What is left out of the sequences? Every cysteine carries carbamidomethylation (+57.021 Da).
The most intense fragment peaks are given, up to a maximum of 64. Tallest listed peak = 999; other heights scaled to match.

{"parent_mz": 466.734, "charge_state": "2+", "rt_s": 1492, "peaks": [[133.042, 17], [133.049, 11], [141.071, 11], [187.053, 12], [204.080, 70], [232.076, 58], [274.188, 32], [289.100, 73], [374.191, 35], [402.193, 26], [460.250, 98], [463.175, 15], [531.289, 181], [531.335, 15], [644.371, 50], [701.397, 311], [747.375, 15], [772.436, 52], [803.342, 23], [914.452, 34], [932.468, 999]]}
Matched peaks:
m/z 274.188: y2 +VR
m/z 460.250: y4 +GE
m/z 531.289: y5 +A
m/z 644.371: y6 +L
m/z 701.397: y7 +G
m/z 772.436: y8 +A
m/z 232.076: b2 +CA
m/z 289.100: b3 +G
m/z 133.042: a1
m/z 204.080: a2
m/z 932.468: prec
Likeliest peptide: CAGLAGEVR, high, 99%
Modifications: only the fixed ones
Monoisotopic mass: 931.4546 Da
Bond coverage: 6 of 8
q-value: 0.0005
From protein: Vicilin Pis v 3.0101 (LOC107931543, A0ABM2Z6I7)
Species: Gossypium hirsutum

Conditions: The sample originates from Gossypium hirsutum. The proteins were cleaved with trypsin. Spectra from TripleTOF 6600.